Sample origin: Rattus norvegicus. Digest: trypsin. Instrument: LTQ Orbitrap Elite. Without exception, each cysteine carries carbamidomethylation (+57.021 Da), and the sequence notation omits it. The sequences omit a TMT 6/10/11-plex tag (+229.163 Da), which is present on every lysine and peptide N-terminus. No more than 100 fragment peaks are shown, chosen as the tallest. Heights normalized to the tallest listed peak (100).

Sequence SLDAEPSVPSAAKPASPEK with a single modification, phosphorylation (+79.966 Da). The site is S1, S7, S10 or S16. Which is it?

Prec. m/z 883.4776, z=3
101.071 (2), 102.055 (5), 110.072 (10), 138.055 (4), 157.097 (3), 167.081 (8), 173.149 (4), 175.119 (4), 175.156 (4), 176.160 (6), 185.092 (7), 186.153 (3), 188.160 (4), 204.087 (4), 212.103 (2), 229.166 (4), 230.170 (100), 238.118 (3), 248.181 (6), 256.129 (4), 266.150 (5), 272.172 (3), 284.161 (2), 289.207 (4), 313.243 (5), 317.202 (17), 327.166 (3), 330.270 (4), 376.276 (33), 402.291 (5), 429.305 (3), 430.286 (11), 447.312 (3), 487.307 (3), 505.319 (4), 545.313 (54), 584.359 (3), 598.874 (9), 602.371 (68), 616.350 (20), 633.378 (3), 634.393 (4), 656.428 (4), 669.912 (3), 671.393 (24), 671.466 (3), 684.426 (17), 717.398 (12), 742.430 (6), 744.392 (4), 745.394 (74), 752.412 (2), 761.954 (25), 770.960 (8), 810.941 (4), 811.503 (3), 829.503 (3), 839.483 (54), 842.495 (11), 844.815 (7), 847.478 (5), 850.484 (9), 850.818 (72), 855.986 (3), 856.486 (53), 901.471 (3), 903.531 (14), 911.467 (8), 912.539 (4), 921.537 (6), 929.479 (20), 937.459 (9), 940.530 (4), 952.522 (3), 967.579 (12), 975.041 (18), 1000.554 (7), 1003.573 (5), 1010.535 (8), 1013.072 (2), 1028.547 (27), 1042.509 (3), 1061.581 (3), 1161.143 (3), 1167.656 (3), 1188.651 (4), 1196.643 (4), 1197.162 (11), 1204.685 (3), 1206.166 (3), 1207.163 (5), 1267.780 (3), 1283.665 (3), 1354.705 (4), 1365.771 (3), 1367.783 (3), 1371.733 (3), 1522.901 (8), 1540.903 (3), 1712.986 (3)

b13++ at 856.486, y6+ at 937.459 and b12+ at 1354.705 can be matched with the modification on S16, but not with it on S10. S16, not S7, is consistent with b13++ at 856.486, b7+ at 929.479 and b8+ at 1028.547. Ion evidence (b3+ at 545.313, b5+ at 745.394 and b13++ at 856.486) fits S16, not S1. The site turns out to be S16: SLDAEPSVPSAAKPAS(ph)PEK.

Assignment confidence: 99%
Fragment matches:
102.055: imm(E)
157.097: internal PS-CO
167.081: internal PS-H2O
185.092: internal PS
230.170: intact tag
238.118: internal PSA-H2O
256.129: internal PSA
266.150: internal PSV-H2O
284.161: internal PSV
289.207: a1+
317.202: b1+
327.166: internal PSAA
376.276: y1+
402.291: a2+
429.305: internal AK
430.286: b2+
487.307: y2-H2O+
505.319: y2+
545.313: b3+
584.359: y3-H2O+
598.874: y7-H3PO4++
602.371: y3+
616.350: b4+
634.393: y8-H3PO4++
669.912: y9-H3PO4++
671.393: y4-H3PO4+
684.426: internal PSAAK
717.398: a5+
742.430: y5-H3PO4+
745.394: b5+
761.954: y11-H3PO4++
810.941: y11++
839.483: y6-H3PO4+
847.478: b13-H2O++
850.818: parent-H3PO4+++
856.486: b13++
903.531: y14-H3PO4++
911.467: b7-H2O+
929.479: b7+
937.459: y6+
940.530: b15++
952.522: y14++
975.041: b16-H3PO4++
1000.554: a8+
1003.573: y16-H3PO4++
1010.535: b8-H2O+
1028.547: b8+
1267.780: y8-H3PO4+
1283.665: b11+
1354.705: b12+
1522.901: y11-H3PO4+